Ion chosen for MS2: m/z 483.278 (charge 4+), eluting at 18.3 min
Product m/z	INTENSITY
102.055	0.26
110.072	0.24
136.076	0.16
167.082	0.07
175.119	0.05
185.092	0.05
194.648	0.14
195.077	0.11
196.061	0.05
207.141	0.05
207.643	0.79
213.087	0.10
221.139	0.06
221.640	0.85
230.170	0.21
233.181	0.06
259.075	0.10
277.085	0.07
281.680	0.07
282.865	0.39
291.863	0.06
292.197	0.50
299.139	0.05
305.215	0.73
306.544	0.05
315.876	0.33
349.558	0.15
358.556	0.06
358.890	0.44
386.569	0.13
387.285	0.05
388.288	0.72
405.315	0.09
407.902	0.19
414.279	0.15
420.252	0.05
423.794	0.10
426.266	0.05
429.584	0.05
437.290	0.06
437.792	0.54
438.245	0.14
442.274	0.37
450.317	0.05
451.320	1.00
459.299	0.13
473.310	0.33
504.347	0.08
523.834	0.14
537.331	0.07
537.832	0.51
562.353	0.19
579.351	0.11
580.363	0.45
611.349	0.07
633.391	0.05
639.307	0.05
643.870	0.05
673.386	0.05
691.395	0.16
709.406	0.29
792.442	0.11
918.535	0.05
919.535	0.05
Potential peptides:
- [+304.2071]-HK[+304.2071]AEM[+15.9949]EEK[+304.2071] (firm, 99%)
Modified residues: a TMTpro tag on the N-terminus, a TMTpro tag on K2, oxidation on M5 and a TMTpro tag on K8
Theoretical neutral mass: 1929.0811 Da
Bond coverage: 7 of 7
From protein: Golgin subfamily B member 1 (GOLGB1, Q14789)
Residues: 370-377
Precursor neutral mass: 1929.083 Da
Residues the ladder does not order: none
Assigned peaks:
m/z 451.32: y1+
m/z 580.36: y2+
m/z 709.41: y3+
m/z 442.27: b1+
m/z 221.64: b1++
m/z 437.79: b2++
m/z 292.20: b2+++
m/z 473.31: b3++
m/z 315.88: b3+++
m/z 537.83: b4++
m/z 358.89: b4+++
m/z 611.35: b5++
m/z 407.90: b5+++
m/z 562.35: y2-H2O+
m/z 281.68: y2-H2O++
m/z 691.40: y3-H2O+
m/z 792.44: y4-CH4SO+
m/z 414.28: a1+
m/z 259.08: int(EM[+15.9949]-H2O)
m/z 277.09: int(EM[+15.9949])
m/z 504.35: int(K[+304.2071]A)
m/z 633.39: int(K[+304.2071]AE)
m/z 102.06: imm E
m/z 110.07: imm H
m/z 305.22: whole tag

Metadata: Sample conditions: organism: Homo sapiens; influenza A virus; strain: A549; material: cells; fraction: F14. The peptides result from digestion with trypsin. The data were collected using HCD fragmentation.